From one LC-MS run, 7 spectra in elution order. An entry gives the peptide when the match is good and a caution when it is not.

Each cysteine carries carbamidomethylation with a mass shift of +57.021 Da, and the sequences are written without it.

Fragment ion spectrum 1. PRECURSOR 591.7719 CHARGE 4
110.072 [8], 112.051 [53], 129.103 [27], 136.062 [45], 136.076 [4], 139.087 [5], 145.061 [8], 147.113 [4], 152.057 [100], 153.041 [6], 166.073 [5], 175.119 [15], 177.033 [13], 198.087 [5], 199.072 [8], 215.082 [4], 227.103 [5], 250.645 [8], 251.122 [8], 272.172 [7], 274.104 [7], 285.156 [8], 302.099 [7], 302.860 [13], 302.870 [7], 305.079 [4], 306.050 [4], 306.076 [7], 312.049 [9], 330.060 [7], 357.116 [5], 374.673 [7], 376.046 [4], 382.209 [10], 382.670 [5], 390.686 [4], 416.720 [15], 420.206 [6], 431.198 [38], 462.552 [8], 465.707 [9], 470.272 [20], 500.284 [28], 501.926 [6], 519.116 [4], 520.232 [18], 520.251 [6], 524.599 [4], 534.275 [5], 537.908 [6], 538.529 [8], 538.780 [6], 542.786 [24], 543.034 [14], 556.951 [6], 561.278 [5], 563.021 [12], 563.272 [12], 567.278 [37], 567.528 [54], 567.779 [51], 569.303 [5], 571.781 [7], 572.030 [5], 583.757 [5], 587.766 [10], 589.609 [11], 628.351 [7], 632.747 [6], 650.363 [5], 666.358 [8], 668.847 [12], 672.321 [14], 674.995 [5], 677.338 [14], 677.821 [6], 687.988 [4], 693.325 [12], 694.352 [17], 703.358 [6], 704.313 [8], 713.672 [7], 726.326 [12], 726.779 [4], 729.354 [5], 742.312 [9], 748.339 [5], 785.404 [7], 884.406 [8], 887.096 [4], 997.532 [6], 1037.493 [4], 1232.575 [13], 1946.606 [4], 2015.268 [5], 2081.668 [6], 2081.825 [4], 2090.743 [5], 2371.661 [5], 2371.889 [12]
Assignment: KDDALELQSHAKS(+79.97)PPS(+79.97)PVER 0.85 / anything else 0.15
Intensity explained: 29%; Bonds covered: 7 of 19; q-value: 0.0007
Matched peaks:
567.528,parent-H3PO4++++ iso1
567.779,parent-H3PO4++++ iso2
431.198,y7++
567.278,parent-H3PO4++++
500.284,y4
175.119,y1
672.321,b6
668.847,b12++
382.209,y7-H3PO4++
465.707,y8-H3PO4++
250.645,y4++
110.072,immonium H
666.358,y6-H3PO4
285.156,y5-H3PO4++
785.404,b7
703.358,b13-H3PO4++
382.670,y6++
227.103,b2-NH3
569.303,y5-H3PO4

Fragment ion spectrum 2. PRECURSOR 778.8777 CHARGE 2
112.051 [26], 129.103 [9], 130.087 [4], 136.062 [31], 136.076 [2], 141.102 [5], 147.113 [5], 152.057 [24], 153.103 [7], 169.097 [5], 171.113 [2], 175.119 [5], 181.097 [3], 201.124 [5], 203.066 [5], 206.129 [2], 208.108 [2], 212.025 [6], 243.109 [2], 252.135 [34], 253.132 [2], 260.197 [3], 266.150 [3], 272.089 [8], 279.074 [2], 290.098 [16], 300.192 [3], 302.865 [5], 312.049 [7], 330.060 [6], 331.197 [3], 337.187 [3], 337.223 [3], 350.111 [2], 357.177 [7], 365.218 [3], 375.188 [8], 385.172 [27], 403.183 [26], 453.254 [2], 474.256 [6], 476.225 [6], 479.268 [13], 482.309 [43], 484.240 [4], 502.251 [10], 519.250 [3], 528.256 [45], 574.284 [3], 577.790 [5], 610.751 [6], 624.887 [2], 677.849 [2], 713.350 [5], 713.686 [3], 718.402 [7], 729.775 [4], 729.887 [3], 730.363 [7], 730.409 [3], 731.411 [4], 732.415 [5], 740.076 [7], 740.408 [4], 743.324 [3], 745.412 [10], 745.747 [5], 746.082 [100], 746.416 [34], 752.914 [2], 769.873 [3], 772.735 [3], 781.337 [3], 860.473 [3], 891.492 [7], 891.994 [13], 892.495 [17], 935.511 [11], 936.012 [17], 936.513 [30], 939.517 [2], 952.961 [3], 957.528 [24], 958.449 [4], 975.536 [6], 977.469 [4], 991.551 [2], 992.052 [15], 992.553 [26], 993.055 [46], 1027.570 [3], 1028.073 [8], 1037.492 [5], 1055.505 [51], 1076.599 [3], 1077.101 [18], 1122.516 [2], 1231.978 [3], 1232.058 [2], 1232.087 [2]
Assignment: SDSLVPGTHT(+79.97)PPIR 0.55 / SDSLVPGT(+79.97)HTPPIR 0.45
Too few site-determining ions to place the modification firmly.
Matched peaks (best match):
1055.505,y9
528.256,y9++
482.309,y4
385.172,b4-H2O
403.183,b4
957.528,y9-H3PO4
290.098,b3
479.268,y9-H3PO4++
502.251,b5
375.188,a4
272.089,b3-H2O
474.256,a5
203.066,b2
577.790,y10++
1037.492,y9-H2O
175.119,y1
484.240,b5-H2O
958.449,y8
977.469,b10-H3PO4
860.473,y8-H3PO4
729.887,parent-H3PO4++
519.250,y9-H2O++
769.873,parent-H2O++
300.192,int. SLV
677.849,y12++

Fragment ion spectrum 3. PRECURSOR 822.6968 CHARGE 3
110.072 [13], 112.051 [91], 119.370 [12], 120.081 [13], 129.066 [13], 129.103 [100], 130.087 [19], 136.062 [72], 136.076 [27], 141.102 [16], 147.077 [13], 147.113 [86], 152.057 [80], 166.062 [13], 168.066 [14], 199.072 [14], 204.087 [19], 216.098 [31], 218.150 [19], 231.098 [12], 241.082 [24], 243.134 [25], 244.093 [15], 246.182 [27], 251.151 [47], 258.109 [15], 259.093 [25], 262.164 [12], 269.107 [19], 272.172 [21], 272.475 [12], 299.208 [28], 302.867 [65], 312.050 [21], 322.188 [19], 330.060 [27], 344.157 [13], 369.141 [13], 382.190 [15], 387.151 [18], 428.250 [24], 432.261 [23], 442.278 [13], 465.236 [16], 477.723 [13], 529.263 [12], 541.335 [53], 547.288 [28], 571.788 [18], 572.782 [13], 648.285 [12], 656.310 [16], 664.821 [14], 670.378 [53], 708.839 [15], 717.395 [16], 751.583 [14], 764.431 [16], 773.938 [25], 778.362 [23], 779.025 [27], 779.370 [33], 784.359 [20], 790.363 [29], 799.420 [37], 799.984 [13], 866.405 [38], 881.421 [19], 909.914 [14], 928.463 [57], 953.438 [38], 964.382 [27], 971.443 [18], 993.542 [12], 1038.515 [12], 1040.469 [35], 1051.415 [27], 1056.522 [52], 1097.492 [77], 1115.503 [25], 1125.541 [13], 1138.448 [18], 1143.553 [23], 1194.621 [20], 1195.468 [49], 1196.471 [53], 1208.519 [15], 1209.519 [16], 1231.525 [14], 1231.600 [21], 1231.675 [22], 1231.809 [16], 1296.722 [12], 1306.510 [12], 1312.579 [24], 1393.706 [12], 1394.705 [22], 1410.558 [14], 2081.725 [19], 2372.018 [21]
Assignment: KVAELEEEQSQGSSSYS(+79.97)DWVK 0.95
Intensity explained: 47%; Bonds covered: 16 of 20
Matched peaks:
129.103,y1-H2O
147.113,y1
1097.492,y10-H3PO4
928.463,b8
1196.471,y10 iso1
670.378,b6
541.335,b5
1056.522,b9
1195.468,y10
953.438,y8-H3PO4
866.405,y7-H3PO4
799.420,b7
1040.469,y9-H3PO4
779.370,y6-H3PO4
299.208,b3
547.288,y4
246.182,y2
136.076,immonium Y
1051.415,y8
964.382,y7
1312.579,y12-H3PO4
428.250,b4
432.261,y3
1143.553,b10
130.087,y1-NH3
1138.448,y9
387.151,int. EEQ
141.102,b3-H2O++
656.310,b12-NH3++
664.821,b12++
1410.558,y12
344.157,int. QSQ
1125.541,b10-H2O
369.141,int. EEQ-H2O
1038.515,b9-H2O
262.164,b5-H2O++
1306.510,y11-NH3

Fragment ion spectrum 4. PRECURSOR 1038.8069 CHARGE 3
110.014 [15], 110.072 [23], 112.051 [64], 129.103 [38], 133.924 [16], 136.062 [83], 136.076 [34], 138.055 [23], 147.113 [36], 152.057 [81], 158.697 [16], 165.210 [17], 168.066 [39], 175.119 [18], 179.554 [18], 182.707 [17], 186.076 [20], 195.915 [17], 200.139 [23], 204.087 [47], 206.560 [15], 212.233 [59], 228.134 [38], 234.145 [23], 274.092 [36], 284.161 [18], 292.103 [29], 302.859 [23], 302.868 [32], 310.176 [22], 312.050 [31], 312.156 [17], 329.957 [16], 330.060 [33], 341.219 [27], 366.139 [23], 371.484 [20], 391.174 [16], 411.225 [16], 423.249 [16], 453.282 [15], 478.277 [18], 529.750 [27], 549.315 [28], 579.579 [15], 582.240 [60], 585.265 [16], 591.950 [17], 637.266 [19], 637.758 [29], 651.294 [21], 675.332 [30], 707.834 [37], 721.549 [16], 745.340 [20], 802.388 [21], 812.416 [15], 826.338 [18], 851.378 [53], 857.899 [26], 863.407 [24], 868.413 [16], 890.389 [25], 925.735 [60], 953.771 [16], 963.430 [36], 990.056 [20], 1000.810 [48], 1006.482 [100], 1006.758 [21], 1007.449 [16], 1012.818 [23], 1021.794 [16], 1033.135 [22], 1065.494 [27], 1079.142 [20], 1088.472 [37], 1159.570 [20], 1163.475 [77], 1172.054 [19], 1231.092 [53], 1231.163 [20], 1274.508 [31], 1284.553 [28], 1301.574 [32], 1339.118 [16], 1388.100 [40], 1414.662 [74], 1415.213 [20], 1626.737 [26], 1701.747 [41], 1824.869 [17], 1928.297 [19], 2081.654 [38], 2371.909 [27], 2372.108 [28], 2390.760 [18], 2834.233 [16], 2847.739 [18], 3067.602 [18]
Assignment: NLLHADSNGYTNLPDVVQPSHS(+79.97)PTENSK 0.80 / NLLHADSNGYTNLPDVVQPS(+79.97)HSPTENSK 0.10
Too few site-determining ions to place the modification firmly.
Matched peaks (best match):
1163.475,y10
582.240,y10++
851.378,y15++
1701.747,y15
129.103,y1-H2O
228.134,b2
147.113,y1
136.076,immonium Y
1274.508,y11-NH3
675.332,y6
637.758,y11-NH3++
549.315,b5
1065.494,y10-H3PO4
341.219,b3
234.145,y2
200.139,a2
110.072,immonium H
1033.135,parent-NH3+++
802.388,y15-H3PO4++
745.340,y13++
637.266,y11-H2O++
478.277,b4
312.156,int. PDV
411.225,int. PDVV
585.265,b11-NH3++

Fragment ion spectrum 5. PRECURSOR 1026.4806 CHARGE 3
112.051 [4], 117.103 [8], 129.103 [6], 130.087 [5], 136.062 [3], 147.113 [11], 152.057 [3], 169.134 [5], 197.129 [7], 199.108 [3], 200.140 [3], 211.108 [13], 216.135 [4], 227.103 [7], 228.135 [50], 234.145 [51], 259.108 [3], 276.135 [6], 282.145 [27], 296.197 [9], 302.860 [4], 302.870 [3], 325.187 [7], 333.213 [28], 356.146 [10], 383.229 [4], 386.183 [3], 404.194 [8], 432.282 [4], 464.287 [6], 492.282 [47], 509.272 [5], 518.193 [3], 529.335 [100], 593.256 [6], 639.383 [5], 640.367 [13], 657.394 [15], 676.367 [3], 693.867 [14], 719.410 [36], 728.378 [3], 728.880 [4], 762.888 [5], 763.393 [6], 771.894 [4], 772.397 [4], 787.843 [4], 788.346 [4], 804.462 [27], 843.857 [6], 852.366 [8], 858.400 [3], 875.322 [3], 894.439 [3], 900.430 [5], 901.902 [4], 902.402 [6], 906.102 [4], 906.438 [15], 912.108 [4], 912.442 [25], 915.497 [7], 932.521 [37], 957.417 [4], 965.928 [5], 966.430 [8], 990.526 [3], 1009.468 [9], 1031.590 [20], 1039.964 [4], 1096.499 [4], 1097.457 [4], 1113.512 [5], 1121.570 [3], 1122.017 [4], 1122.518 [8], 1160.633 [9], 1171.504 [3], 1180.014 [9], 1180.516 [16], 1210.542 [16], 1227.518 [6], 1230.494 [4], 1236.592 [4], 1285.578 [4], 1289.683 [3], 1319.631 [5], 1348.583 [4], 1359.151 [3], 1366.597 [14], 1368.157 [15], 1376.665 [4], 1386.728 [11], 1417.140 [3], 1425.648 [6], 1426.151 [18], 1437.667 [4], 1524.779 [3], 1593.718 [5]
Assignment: VQPPSPLPSSMDSNSS(+79.97)PEEVQFQPVVSK 0.95 / VQPPSPLPSSMDSNS(+79.97)SPEEVQFQPVVSK 0.05
Too few site-determining ions to place the modification firmly.
Intensity explained: 72%; Bonds covered: 20 of 27; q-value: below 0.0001
Matched peaks (best match):
529.335,y5
234.145,y2
228.135,b2
492.282,int. PPSPL
932.521,y8
719.410,b7
333.213,y3
804.462,y7
282.145,int. PPS
1031.590,y9
1426.151,y26++ iso1
1180.516,y21++ iso1
657.394,y6
693.867,y12++
211.108,b2-NH3
640.367,y6-NH3
147.113,y1
1386.728,y12
356.146,int. PEE
1160.633,y10
1180.014,y21++
296.197,int. PVV
404.194,int. QFQ
197.129,int. PV
325.187,b3
915.497,y8-NH3
227.103,int. PE
276.135,int. QF
129.103,y1-H2O
1425.648,y26++
1593.718,b16-H3PO4
639.383,y6-H2O
130.087,y1-NH3
169.134,int. PV-CO
509.272,b5
216.135,y2-H2O
772.397,y14-H3PO4++ iso1
728.880,y13-H3PO4++ iso1
1236.592,b12
1437.667,b14
1376.665,y26-H3PO4++
771.894,y14-H3PO4++
383.229,int. PVVS
432.282,y4
728.378,y13-H3PO4++
1417.140,y26-NH3++
518.193,int. PSSMD
1171.504,y21-NH3++
1289.683,y11
1121.570,b11
200.140,a2
990.526,b10
199.108,int. PE-CO

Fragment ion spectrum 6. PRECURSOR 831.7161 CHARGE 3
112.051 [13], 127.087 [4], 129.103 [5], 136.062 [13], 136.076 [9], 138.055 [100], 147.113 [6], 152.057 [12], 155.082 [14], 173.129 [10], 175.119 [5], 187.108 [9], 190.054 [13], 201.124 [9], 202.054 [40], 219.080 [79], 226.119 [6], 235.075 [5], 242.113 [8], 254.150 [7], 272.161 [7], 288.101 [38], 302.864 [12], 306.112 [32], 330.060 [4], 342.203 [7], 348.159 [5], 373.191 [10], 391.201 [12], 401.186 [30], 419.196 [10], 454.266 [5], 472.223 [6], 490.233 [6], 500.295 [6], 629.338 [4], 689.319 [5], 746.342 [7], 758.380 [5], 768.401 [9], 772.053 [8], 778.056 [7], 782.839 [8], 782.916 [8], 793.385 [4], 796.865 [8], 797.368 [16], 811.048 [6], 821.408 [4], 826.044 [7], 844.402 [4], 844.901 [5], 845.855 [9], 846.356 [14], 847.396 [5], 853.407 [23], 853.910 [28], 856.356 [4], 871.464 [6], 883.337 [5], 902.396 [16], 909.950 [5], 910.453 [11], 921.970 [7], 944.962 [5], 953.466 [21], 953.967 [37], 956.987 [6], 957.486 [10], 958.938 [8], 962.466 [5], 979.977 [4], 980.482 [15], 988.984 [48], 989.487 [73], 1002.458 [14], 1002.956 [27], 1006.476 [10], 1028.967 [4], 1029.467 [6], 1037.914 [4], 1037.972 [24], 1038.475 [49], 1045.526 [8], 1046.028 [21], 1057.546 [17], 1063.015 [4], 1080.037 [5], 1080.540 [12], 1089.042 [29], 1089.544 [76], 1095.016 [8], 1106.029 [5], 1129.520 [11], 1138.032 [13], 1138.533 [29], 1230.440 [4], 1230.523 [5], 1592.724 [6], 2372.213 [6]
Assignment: AM(+15.99)SIASILTNTM(+15.99)EELEES(+79.97)RQK 0.99
Intensity explained: 58%; Bonds covered: 9 of 20; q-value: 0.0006
Matched peaks:
219.080,b2
989.487,y17-H3PO4++ iso1
1038.475,y17++ iso1
988.984,y17-H3PO4++
288.101,b3-H2O
953.967,y16-H3PO4++ iso1
306.112,b3
401.186,b4-H2O
1089.042,y19-H3PO4++
1138.533,y19++ iso1
853.910,y14-H3PO4++ iso1
1002.956,y16++ iso1
1037.972,y17++
853.407,y14-H3PO4++
953.466,y16-H3PO4++
797.368,y13-H3PO4++ iso1
902.396,y14++
1002.458,y16++
846.356,y13++ iso1
155.082,b2-CH4SO
1138.032,y19++
391.201,a4
1129.520,y19-NH3++
419.196,b4
845.855,y13++
796.865,y13-H3PO4++
958.938,y15++
1045.526,y18-H3PO4++
242.113,b3-CH4SO
746.342,y12-H3PO4++
272.161,int. SIA
826.044,parent-NH3+++
254.150,int. SIA-H2O
472.223,b5-H2O
500.295,y4-H3PO4
871.464,y7-H3PO4
1592.724,y13-H3PO4
490.233,b5
147.113,y1
1029.467,y17-NH3++
129.103,y1-H2O
1106.029,y19-CH4SO++
348.159,int. M(+15.99)SI
758.380,y6-H3PO4
689.319,y11-H3PO4++
909.950,y15-H3PO4++
629.338,y5-H3PO4
856.356,y6
1028.967,y17-H2O++

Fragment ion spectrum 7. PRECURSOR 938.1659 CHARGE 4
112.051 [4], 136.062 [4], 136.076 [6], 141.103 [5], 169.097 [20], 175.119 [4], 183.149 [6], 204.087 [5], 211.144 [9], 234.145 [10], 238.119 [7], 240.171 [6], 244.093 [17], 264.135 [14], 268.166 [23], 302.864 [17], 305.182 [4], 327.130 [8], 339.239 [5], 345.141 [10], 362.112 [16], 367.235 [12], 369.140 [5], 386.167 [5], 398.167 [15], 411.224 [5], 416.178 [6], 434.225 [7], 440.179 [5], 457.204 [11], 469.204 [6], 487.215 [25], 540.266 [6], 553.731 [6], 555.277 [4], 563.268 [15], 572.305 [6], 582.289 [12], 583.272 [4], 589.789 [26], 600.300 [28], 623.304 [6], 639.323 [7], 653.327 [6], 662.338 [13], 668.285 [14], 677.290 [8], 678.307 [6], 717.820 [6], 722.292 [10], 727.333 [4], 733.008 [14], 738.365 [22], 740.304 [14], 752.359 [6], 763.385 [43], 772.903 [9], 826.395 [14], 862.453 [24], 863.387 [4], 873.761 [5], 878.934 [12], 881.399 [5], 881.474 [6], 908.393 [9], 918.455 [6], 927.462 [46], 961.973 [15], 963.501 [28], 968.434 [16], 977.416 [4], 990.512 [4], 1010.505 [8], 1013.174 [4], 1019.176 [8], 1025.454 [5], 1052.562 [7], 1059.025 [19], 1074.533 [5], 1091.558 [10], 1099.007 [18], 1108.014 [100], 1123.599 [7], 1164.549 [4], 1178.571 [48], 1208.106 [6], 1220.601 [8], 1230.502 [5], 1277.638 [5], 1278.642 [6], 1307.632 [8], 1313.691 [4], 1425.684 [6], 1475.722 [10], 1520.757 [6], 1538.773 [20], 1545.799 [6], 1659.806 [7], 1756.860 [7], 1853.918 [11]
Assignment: QEQAPVEDAGPTGANEDDS(+79.97)DVPAVVPLSEYDAVER 0.50 / QEQAPVEDAGPT(+79.97)GANEDDSDVPAVVPLSEYDAVER 0.40
Too few site-determining ions to place the modification firmly.
Matched peaks (best match):
1178.571,y10
589.789,y10++
968.434,b9
457.204,b4
772.903,y14++
639.323,y11++
752.359,y6
1278.642,y11 iso1
653.327,b6
136.076,immonium Y
369.140,b3-NH3
1025.454,b10
1277.638,y11
386.167,b3
881.399,y7
440.179,b4-NH3
175.119,y1
863.387,y7-H2O

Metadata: Sample organism: Homo sapiens. Sample conditions: material: brain tissue, entorhinal cortex; clinical group: Alzheimer's disease (Braak stage III-IV); extract: Fe(III)-IMAC phosphopeptide enrichment. Enzymatic digestion was performed using trypsin. Instrument = Q Exactive HF; fragmentation = HCD.